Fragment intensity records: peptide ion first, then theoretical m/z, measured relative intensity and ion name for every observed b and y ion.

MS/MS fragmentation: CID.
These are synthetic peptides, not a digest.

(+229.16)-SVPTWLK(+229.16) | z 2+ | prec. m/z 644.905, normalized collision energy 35
317.202 34 b1
376.276 20 y1
388.747 24 y4^2
416.271 53 b2
437.273 2 y5^2
486.808 2 y6^2
489.360 13 y2
614.371 6 b4
675.439 7 y3
776.487 4 y4
800.450 6 b5
873.540 100 y5
913.534 9 b6
972.608 9 y6

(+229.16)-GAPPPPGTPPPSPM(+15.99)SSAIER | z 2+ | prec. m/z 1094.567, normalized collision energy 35
358.229 11 b2
455.282 6 b3
642.816 3 y12^2
803.461 3 b7
818.904 31 y16^2
867.430 11 y17^2
904.509 33 b8
906.435 11 y8
915.956 100 y18^2
1187.573 3 y11
1284.625 36 y12
1636.800 3 y16
1733.853 6 y17
1830.906 8 y18

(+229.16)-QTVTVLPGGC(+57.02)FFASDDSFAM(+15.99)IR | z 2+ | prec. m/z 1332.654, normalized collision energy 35
459.276 10 b2
558.345 21 b3
659.393 45 b4
740.376 52 y6
758.461 59 b5
791.837 21 y13^2
855.403 14 y7
871.545 100 b6
968.598 3 b7
970.430 7 y8
1025.619 7 b8
1053.985 7 y19^2
1057.462 10 y9
1082.641 7 b9
1103.519 3 y20^2
1128.499 10 y10
1154.043 7 y21^2
1242.671 7 b10
1275.567 7 y11
1422.636 7 y12
1536.808 7 b12
1582.667 3 y13
1607.845 7 b13
1639.688 7 y14
1694.877 14 b14
1696.709 7 y15
1793.762 79 y16
1809.904 14 b15
1906.846 21 y17
1924.931 17 b16

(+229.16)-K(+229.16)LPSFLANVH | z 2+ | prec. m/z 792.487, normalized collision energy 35
255.145 1 y2
369.188 1 y3
440.225 1 y4
516.336 4 b5^2
553.309 1 y5
572.878 8 b6^2
587.428 6 b1
608.397 18 b7^2
665.418 99 b8^2
700.378 18 y6
714.953 100 b9^2
884.462 6 y8
997.547 3 y9
1031.665 3 b5
1144.749 5 b6
1215.786 5 b7
1329.829 6 b8
1428.898 18 b9

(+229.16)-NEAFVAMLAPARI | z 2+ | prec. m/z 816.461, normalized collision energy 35
344.213 27 b1
359.240 2 y3
456.293 27 y4
473.256 73 b2
527.330 33 y5
544.293 53 b3
544.818 15 y10^2
640.414 17 y6
691.361 55 b4
750.913 100 b12^2
771.455 25 y7
790.430 47 b5
842.492 40 y8
861.467 50 b6
941.560 30 y9
992.507 42 b7
1088.629 35 y10
1105.591 35 b8
1159.666 48 y11
1176.628 43 b9
1273.681 3 b10
1288.708 15 y12
1344.718 2 b11

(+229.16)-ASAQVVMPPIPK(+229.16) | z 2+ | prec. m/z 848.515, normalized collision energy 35
301.207 2 b1
376.276 4 y1
388.239 2 b2
459.276 4 b3
473.328 65 y2
586.413 5 y3
587.335 19 b4
683.465 8 y4
686.403 29 b5
780.518 100 y5
785.472 55 b6
911.559 18 y6
916.512 96 b7
1010.627 12 y7
1013.565 3 b8
1109.695 4 y8
1110.618 2 b9
1223.702 18 b10
1237.754 2 y9
1395.823 1 y11

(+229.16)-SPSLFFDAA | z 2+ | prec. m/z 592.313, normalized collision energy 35
276.119 11 y3
317.202 11 b1
423.187 26 y4
501.287 11 b3
570.256 100 y5
614.371 26 b4
761.440 68 b5
867.425 5 y8
908.508 32 b6
1023.535 26 b7

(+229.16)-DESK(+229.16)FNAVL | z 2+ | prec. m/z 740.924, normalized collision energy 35
345.197 6 b1
459.768 4 b4^2
474.240 5 b2
533.303 6 b5^2
561.272 2 b3
590.324 39 b6^2
625.843 100 b7^2
675.377 80 b8^2
918.530 1 b4
920.577 2 y6
1007.609 6 y7
1065.598 1 b5
1136.651 5 y8